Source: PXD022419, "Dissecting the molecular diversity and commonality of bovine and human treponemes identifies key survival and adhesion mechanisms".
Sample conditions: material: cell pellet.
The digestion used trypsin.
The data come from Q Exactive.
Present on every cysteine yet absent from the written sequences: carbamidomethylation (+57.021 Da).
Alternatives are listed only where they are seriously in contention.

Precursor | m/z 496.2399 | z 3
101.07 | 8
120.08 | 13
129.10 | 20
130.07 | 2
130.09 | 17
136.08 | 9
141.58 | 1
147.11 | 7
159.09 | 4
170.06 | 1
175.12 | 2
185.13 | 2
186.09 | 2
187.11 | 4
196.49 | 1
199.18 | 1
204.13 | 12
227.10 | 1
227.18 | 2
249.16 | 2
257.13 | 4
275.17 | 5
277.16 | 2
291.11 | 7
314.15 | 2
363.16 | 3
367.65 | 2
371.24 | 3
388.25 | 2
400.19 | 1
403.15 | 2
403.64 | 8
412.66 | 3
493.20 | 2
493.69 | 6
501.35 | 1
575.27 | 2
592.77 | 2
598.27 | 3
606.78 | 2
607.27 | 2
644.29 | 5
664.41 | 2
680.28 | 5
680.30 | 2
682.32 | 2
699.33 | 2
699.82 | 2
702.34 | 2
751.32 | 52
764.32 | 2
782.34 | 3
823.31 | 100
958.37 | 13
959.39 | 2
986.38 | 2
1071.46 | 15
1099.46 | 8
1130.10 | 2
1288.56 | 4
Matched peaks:
823.31 b7
129.10 y1-H2O
130.09 y1-NH3
1071.46 a9
958.37 a8
204.13 y2
136.08 immonium Y
101.07 a2
1099.46 b9
147.11 y1
275.17 y3
257.13 b3
187.11 y2-NH3
159.09 immonium W
986.38 b8
699.33 y12-H2O++
388.25 y4
277.16 int(YL)
664.41 y6
227.18 int(LL)
607.27 y10-NH3++
699.82 y12-NH3++
186.09 int(GQ)
606.78 y10-H2O++
249.16 int(YL-CO)
185.13 int(LA)
501.35 y5
400.19 y7-H2O++
199.18 int(LL-CO)
Matches:
  AGQQWVDYLLAGK plus a calcium ion in place of two protons (+37.947 Da), site not determined 90%
Protein match: 5'-Nucleotidase C-terminal domain-containing protein (HMPREF9195_01411, A0AA87NRB0); Protein positions: 213-225; Neutral mass: 1485.698 Da